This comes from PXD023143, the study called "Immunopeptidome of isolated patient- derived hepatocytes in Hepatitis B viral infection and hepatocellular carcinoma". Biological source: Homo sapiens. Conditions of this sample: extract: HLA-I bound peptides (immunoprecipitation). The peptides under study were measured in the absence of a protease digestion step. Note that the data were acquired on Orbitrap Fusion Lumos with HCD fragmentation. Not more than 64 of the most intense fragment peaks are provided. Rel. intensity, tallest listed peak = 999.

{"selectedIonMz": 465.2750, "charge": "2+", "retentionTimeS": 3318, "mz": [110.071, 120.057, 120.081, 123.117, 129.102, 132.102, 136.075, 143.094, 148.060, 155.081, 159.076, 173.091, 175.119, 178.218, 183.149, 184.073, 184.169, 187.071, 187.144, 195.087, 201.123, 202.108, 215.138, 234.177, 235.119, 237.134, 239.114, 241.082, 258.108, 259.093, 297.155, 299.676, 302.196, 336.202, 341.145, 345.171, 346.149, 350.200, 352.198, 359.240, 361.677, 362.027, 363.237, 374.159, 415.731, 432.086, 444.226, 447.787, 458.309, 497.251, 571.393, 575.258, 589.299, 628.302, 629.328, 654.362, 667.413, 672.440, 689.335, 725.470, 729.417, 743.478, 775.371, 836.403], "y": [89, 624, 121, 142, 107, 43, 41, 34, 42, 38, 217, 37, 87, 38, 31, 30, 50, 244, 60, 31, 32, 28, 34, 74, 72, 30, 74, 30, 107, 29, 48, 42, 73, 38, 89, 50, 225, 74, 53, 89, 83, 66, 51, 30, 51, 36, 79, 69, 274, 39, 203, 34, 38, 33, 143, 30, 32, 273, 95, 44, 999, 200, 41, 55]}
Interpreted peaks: 175.12 (y1) | 359.24 (y3) | 458.31 (y4) | 571.39 (y5) | 672.44 (y6) | 743.48 (y7) | 187.07 (b2) | 258.11 (b3) | 725.47 (y7-18) | 363.24 (y7-18^2) | 341.15 (b4-18) | 159.08 (a2)
Potential peptides:
* DAATIVALR - high, 99%
Precursor error: +1.4 ppm
Protein match: Nucleus accumbens-associated protein 2 (NACC2, Q96BF6)
Organism: Homo sapiens
Order taken from the database: D1-A2, A7-L8